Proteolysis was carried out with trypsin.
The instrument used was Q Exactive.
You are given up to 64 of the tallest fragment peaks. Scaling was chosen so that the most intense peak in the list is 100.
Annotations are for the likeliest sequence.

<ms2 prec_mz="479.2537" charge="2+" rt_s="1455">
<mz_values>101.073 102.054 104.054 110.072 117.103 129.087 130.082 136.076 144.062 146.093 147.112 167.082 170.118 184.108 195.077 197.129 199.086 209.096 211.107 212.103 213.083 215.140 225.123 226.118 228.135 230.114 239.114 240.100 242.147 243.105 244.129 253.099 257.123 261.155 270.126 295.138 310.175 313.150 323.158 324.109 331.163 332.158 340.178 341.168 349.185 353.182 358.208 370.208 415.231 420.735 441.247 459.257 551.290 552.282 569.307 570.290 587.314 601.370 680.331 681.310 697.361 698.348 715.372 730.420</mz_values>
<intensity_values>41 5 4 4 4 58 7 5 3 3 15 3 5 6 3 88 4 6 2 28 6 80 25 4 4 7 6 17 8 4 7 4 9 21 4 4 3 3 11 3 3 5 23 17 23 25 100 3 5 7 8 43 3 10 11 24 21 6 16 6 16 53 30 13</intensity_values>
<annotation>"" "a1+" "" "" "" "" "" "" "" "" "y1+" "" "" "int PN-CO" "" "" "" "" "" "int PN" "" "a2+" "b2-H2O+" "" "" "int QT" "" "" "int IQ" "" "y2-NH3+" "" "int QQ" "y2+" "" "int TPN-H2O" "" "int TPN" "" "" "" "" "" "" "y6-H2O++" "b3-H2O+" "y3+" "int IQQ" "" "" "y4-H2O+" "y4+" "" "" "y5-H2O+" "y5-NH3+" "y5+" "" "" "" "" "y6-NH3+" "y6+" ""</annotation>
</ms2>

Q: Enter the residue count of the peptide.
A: Residue count: 8.

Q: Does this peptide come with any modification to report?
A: Negative.

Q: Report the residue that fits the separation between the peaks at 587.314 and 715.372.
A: The separation is 128.058, consistent with glutamine (Q) at residue mass 128.059.

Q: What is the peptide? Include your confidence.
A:
1) EIQQTPNK, very high

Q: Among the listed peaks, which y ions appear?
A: y1, y2, y3, y4, y5 and y6.

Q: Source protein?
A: Adenosylhomocysteinase (GSPATT00004317001, A0BCF6), residues 177 to 184.

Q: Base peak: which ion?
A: The peak at m/z 358.208 belongs to y3+, i.e. the last 3 residues (PNK), charge 1+.